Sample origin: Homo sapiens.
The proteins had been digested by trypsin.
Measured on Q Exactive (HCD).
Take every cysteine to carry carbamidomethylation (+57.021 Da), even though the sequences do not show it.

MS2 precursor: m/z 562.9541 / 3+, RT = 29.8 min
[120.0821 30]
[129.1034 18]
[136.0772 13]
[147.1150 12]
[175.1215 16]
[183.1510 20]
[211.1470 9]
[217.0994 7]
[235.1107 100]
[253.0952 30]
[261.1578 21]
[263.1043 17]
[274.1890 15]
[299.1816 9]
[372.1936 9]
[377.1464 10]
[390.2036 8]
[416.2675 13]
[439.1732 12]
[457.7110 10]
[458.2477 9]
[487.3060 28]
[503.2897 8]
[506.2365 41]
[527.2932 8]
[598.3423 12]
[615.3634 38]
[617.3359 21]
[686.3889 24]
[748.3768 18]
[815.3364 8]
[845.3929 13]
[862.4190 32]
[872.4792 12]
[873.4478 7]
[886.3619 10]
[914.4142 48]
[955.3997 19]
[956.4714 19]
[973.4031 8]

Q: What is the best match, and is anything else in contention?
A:
1. DNYGHDLASVQALQR: 99%

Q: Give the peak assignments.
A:
  615.3634 y5
  487.3060 y4
  955.3997 b9-H2O
  175.1215 y1
  416.2675 y3
  136.0772 imm(Y)
  598.3423 y5-NH3
  872.4792 y8
  886.3619 b8
  815.3364 b7
  973.4031 b9

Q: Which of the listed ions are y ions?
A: y1, y3, y4, y5 and y8.

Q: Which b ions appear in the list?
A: b7, b8 and b9.

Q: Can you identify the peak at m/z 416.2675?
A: m/z 416.2675 is labelled y3, which refers to the last 3 residues (LQR), charge 1+.